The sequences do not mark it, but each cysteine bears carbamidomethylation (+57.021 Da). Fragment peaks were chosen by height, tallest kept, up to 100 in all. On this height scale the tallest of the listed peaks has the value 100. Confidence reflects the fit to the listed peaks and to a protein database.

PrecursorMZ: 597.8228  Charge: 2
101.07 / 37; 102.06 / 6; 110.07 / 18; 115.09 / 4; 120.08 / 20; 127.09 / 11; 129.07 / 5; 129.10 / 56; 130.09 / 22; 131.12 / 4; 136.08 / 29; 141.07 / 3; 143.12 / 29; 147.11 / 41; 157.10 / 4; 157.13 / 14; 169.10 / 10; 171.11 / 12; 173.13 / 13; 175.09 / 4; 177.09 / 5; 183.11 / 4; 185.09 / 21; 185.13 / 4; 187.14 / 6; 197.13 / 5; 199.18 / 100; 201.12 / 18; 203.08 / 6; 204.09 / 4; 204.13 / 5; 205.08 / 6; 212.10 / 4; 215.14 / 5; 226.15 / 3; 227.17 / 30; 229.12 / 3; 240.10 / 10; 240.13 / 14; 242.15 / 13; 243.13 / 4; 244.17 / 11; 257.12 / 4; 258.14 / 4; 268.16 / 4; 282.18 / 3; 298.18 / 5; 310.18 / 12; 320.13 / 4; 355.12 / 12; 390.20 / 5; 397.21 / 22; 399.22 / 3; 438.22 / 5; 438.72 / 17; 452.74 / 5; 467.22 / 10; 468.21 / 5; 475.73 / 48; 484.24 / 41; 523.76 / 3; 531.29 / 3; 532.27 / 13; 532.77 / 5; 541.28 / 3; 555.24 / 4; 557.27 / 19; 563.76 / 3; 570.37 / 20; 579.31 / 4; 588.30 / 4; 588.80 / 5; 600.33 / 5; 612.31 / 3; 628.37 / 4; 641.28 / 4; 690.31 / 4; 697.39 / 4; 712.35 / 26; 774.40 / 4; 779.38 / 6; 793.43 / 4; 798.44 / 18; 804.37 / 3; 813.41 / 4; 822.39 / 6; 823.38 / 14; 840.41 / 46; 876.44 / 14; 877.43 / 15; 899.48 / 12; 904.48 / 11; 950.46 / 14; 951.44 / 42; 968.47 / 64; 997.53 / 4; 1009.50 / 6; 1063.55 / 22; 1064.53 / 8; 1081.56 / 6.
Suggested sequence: LLQQDLSSYK [99%]
Molecular formula: C53H87N13O18
Calculated mass: 1193.6292 Da
Bond coverage: 8 of 9
Precursor neutral mass: 1193.631 Da
Order taken from the database: D5-L6
Peak assignments: a2 (199.18) | y8 (968.47) | y1-H2O (129.10) | y8-H2O(2+) (475.73) | y7 (840.41) | y8-NH3 (951.44) | y4 (484.24) | y1 (147.11) | imm(Q) (101.07) | b2 (227.17) | imm(Y) (136.08) | y6 (712.35) | y1-NH3 (130.09) | y9-H2O (1063.55) | y3 (397.21) | b7 (798.44) | LS internal (201.12) | y8-H2O (950.46) | y7-NH3 (823.38) | y9-H2O(2+) (532.27) | LQ internal (242.15) | LS-CO internal (173.13) | y2 (310.18) | y9-NH3 (1064.53) | y7-H2O (822.39) | y9 (1081.56) | y9-NH3(2+) (532.77) | LS-H2O internal (183.11) | QQ internal (257.12) | y5-H2O (579.31) | y9(2+) (541.28) | DL internal (229.12)

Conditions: The biological source of the sample is Homo sapiens. Sample details: method: Q Exactive, LC-MS/MS. Ion dissociation was performed by HCD.